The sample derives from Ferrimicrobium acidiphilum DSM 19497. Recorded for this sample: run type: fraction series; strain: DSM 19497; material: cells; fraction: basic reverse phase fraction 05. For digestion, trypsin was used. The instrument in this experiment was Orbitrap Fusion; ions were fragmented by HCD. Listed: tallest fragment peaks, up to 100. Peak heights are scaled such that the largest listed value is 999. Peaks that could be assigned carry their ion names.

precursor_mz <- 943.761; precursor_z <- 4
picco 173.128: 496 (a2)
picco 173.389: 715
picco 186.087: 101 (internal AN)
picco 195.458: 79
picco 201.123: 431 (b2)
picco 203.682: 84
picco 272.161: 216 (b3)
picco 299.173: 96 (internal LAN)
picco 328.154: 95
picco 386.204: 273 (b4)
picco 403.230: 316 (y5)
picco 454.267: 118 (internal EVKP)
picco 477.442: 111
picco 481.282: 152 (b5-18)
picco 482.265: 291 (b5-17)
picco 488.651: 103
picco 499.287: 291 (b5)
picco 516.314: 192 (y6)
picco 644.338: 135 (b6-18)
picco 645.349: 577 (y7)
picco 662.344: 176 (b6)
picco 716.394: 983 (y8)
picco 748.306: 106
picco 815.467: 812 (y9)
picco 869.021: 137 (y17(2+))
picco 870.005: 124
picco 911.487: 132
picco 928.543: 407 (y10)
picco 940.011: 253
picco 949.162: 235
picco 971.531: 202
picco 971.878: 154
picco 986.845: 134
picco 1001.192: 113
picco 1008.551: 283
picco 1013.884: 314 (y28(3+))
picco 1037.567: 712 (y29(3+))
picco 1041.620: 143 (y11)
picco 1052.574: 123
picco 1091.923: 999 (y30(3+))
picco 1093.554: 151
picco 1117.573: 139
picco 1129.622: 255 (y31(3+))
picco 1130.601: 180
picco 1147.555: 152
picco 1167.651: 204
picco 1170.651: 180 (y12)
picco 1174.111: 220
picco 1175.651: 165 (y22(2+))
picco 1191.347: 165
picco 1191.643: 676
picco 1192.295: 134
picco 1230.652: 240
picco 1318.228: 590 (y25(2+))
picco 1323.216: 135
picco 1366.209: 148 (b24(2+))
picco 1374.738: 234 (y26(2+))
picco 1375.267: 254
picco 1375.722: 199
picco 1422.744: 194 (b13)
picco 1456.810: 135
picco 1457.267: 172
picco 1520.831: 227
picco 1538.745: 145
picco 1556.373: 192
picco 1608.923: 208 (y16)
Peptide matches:
* SLANLYAQYLGQ[Deamidated]VFTHEVKPLEVEILVAELGAAGK - 0.75
* SLANLYAQ[Deamidated]YLGQVFTHEVKPLEVEILVAELGAAGK - 0.15
The fragments leave the site open.
From protein: Proteasome subunit alpha 2 (prcA2, A0A0D8FY35)
Taxon: Ferrimicrobium acidiphilum